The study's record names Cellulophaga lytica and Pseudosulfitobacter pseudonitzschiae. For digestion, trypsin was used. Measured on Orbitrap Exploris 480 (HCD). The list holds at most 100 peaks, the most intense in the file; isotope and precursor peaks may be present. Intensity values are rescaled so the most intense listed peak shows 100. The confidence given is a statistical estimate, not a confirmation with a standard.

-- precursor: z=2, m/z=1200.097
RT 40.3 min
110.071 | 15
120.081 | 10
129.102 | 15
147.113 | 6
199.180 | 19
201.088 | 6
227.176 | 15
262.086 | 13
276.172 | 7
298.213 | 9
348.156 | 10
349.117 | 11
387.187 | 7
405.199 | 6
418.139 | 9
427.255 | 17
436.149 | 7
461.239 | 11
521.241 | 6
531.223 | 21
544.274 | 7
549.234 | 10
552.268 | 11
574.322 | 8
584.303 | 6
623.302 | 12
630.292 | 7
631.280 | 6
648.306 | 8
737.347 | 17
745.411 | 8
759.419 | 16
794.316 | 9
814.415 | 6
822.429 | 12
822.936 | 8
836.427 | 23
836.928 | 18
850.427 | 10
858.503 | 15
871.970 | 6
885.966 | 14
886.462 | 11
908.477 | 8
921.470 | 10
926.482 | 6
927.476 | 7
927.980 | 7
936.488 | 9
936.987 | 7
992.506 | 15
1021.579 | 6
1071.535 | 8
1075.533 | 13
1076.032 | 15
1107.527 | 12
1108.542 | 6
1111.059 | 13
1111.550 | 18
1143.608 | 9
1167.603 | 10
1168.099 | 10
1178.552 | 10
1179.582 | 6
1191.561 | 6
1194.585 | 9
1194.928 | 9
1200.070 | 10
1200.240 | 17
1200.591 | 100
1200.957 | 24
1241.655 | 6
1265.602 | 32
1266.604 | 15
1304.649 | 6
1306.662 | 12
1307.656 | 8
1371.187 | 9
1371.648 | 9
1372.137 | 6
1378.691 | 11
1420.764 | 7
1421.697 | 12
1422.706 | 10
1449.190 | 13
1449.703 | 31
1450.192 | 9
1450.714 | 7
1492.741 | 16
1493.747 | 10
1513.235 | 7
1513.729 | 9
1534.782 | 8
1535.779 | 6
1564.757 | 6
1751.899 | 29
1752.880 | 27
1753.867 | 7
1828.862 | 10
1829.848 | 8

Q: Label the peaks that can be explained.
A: 147.113 = y1 +K, 745.411 = y7, 908.477 = y8 +Y, 1071.535 = y9 +Y, 1241.655 = y11 +GL, 1751.899 = y16, 262.086 = b2 +M[+15.9949]N, 349.117 = b3 +S, 436.149 = b4 +S, 549.234 = b5 +I, 648.306 = b6 +V, 129.102 = y1-18, 1167.603 = y10-17, 418.139 = b4-18, 531.223 = b5-18, 584.303 = b6-64, 630.292 = b6-18, 631.280 = b6-17, 521.241 = a5, 1168.099 = prec-64^2, 1191.561 = prec-17^2

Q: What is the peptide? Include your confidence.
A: M[+15.9949]NSSIVPINGEGLYYGLEIGEK
Match probability: 99%

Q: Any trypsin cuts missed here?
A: None present.

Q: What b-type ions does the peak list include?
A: b2, b3, b4, b5 and b6.